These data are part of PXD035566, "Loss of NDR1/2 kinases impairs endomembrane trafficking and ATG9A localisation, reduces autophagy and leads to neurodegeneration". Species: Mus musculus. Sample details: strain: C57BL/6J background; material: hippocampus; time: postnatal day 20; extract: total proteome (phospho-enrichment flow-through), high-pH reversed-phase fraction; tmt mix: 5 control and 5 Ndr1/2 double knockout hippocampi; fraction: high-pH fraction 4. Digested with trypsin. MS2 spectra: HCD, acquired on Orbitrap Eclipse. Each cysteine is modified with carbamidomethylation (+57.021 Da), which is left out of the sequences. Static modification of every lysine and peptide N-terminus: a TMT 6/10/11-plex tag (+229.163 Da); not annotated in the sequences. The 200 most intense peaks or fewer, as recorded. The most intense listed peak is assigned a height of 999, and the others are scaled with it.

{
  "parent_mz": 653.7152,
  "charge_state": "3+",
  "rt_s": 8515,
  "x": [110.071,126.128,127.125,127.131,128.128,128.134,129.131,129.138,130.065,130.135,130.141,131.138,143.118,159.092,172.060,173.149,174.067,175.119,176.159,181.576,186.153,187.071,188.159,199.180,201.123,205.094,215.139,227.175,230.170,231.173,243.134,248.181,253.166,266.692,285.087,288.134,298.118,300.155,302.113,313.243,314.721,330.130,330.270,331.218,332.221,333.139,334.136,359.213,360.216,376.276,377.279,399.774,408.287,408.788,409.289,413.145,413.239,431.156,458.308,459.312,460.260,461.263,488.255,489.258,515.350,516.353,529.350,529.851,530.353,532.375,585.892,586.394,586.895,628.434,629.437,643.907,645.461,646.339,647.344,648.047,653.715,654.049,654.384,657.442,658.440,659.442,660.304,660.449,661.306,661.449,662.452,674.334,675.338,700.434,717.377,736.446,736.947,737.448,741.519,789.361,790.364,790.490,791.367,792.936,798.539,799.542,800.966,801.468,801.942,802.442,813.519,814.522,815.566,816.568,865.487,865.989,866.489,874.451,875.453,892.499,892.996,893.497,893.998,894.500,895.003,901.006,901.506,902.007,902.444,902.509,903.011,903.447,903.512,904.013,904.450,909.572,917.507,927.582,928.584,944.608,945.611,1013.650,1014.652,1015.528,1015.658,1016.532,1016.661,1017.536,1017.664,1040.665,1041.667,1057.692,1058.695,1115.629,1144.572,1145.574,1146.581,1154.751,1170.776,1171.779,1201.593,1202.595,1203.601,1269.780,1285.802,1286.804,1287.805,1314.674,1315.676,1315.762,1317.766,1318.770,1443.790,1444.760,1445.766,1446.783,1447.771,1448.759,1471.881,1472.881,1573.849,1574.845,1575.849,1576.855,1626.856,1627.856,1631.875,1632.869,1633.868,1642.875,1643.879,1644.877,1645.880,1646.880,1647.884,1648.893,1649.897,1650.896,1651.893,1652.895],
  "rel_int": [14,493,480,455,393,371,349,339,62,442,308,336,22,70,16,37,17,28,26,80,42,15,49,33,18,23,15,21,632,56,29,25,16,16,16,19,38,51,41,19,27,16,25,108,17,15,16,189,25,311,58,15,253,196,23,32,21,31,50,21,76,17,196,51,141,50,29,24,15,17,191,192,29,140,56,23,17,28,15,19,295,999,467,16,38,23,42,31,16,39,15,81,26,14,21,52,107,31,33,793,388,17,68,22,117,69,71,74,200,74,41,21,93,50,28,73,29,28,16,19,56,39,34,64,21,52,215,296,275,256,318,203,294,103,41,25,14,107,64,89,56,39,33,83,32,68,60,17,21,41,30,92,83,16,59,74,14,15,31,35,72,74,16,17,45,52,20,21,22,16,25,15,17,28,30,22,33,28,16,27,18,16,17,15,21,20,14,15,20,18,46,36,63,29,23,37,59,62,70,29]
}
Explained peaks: [(376.276, "y1"), (532.375, "y2"), (266.692, "y2^2"), (645.461, "y3"), (815.566, "y5"), (408.287, "y5^2"), (944.608, "y6"), (1057.692, "y7"), (529.350, "y7^2"), (1170.776, "y8"), (585.892, "y8^2"), (1285.802, "y9"), (1471.881, "y10"), (736.446, "y10^2"), (800.966, "y11^2"), (359.213, "b1"), (488.255, "b2"), (674.334, "b3"), (789.361, "b4"), (902.444, "b5"), (1015.528, "b6"), (1144.572, "b7"), (1201.593, "b8"), (1314.674, "b9"), (515.350, "y2-NH3"), (628.434, "y3-NH3"), (314.721, "y3-NH3^2"), (741.519, "y4-NH3"), (798.539, "y5-NH3"), (399.774, "y5-NH3^2"), (927.582, "y6-NH3"), (1040.665, "y7-NH3"), (331.218, "a1"), (460.260, "a2"), (646.339, "a3"), (874.451, "a5"), (653.715, "p^3"), (187.071, "int. EG"), (199.180, "int. II-CO"), (215.139, "int. IE-CO"), (227.175, "int. II"), (243.134, "int. IE"), (300.155, "int. IEG"), (302.113, "int. WD"), (413.145, "int. EWD-H2O"), (413.239, "int. IIEG"), (431.156, "int. EWD"), (159.092, "imm(W)"), (230.170, "tag ion"), (126.128, "reporter ion"), (127.125, "reporter ion"), (127.131, "reporter ion"), (128.128, "reporter ion"), (128.134, "reporter ion"), (129.131, "reporter ion"), (129.138, "reporter ion"), (130.135, "reporter ion"), (130.141, "reporter ion"), (131.138, "reporter ion"), (231.173, "tag ion 13C"), (332.221, "a1 13C"), (360.216, "b1 13C"), (377.279, "y1 13C"), (408.788, "y5^2 13C"), (409.289, "y5^2 13C2"), (461.263, "a2 13C"), (489.258, "b2 13C"), (516.353, "y2-NH3 13C"), (529.851, "y7^2 13C"), (530.353, "y7^2 13C2"), (586.394, "y8^2 13C"), (586.895, "y8^2 13C2"), (629.437, "y3-NH3 13C"), (647.344, "a3 13C"), (675.338, "b3 13C"), (790.364, "b4 13C"), (791.367, "b4 13C2"), (799.542, "y5-NH3 13C"), (801.468, "y11^2 13C"), (816.568, "y5 13C"), (875.453, "a5 13C"), (903.447, "b5 13C"), (904.450, "b5 13C2"), (928.584, "y6-NH3 13C"), (945.611, "y6 13C"), (1016.532, "b6 13C"), (1017.536, "b6 13C2"), (1041.667, "y7-NH3 13C"), (1058.695, "y7 13C"), (1145.574, "b7 13C"), (1146.581, "b7 13C2"), (1171.779, "y8 13C"), (1202.595, "b8 13C"), (1203.601, "b8 13C2"), (1286.804, "y9 13C"), (1287.805, "y9 13C2"), (1315.676, "b9 13C"), (1472.881, "y10 13C")]
Plausible peptides: {"EEWDIIEGLIRK": 0.99}
Chemical formula: C84[13C]8H149N19[15N]2O25
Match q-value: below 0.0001
From protein: 2,4-dienoyl-CoA reductase [(3E)-enoyl-CoA-producing], mitochondrial (Decr1, Q9CQ62)
Position in protein: 320-331
Neutral mass: 1958.124 Da
Order not fixed by the main ion series: none